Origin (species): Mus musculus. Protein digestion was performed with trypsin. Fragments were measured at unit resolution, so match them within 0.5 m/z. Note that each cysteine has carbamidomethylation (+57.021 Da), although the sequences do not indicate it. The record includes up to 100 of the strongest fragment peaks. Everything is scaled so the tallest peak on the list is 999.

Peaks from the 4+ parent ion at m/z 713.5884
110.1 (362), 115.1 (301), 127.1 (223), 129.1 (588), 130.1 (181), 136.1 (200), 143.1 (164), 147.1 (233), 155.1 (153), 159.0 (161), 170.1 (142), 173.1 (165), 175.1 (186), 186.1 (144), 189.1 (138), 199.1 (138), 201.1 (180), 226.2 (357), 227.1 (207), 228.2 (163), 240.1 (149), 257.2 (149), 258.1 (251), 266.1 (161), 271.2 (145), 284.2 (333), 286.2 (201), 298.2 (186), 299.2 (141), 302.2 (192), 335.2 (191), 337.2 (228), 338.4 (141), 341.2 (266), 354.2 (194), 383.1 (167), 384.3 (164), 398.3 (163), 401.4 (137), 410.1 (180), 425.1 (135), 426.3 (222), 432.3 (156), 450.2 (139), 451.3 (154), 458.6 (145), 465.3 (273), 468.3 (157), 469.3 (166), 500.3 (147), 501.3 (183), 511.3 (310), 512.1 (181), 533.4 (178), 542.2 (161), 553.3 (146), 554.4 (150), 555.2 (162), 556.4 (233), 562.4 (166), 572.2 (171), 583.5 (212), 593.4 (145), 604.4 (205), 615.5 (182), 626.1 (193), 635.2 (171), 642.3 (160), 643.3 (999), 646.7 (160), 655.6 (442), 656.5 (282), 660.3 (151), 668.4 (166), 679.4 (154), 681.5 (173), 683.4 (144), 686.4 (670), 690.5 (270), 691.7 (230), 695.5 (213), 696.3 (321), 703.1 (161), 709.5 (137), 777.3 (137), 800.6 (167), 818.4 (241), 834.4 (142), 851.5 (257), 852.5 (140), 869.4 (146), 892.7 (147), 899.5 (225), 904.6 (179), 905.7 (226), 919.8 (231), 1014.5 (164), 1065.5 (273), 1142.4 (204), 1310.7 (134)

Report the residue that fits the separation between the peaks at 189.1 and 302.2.
Between the peaks lies a gap of 113.1, matching leucine or isoleucine (L/I), for which the residue mass is 113.1.

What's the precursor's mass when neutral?
A neutral mass of 2850.324 Da follows from (m/z − 1.00728) × 4.

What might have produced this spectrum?
TSIVQAAAGGGTGGGSNNGKTPVCHQCHK
Probability: 99%

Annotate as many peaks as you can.
110.1 → immonium H
129.1 → y1-18
147.1 → y1
189.1 → b2
284.2 → y2
302.2 → b3
511.3 → b5-18
572.2 → y4
593.4 → b15^2
869.4 → y6
919.8 → y17^2
1014.5 → b12
1065.5 → y8

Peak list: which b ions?
b2, b3, b12 and b15.